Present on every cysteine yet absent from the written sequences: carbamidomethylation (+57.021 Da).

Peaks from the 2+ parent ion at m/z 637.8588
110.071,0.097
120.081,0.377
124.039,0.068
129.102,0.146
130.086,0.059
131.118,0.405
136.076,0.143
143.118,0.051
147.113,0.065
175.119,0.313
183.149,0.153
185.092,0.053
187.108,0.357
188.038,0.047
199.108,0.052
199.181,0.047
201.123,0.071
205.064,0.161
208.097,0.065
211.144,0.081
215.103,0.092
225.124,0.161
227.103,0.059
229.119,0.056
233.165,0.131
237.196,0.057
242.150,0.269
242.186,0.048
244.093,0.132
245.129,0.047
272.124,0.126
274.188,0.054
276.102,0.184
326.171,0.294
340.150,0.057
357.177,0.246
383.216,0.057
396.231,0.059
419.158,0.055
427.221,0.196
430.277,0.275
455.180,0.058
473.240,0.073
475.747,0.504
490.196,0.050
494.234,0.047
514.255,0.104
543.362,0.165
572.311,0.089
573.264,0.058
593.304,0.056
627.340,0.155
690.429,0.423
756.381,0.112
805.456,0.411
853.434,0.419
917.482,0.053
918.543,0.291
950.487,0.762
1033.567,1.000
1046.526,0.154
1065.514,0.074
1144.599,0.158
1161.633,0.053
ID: LQDLDFIGVVR
Probability: 0.99
Modifications: none | Mass error: +0.0 ppm | Bond coverage: 9 of 10 | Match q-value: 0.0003 | Stretches of unproven order: G8-V9
Fragment ions:
| m/z | ion |
|---|---|
| 175.119 | y1 |
| 274.188 | y2 |
| 430.277 | y4 |
| 543.362 | y5 |
| 690.429 | y6 |
| 805.456 | y7 |
| 918.543 | y8 |
| 1033.567 | y9 |
| 1161.633 | y10 |
| 242.150 | b2 |
| 357.177 | b3 |
| 1144.599 | y10-NH3 |
| 572.311 | y10-H2O^2+ |
| 225.124 | b2-NH3 |
| 340.150 | b3-NH3 |
| 201.123 | internal DL-CO |
| 229.119 | internal DL |
| 244.093 | internal QD |
| 120.081 | F immonium |

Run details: Protease: trypsin. How were the spectra acquired? On Orbitrap Exploris 480, using HCD.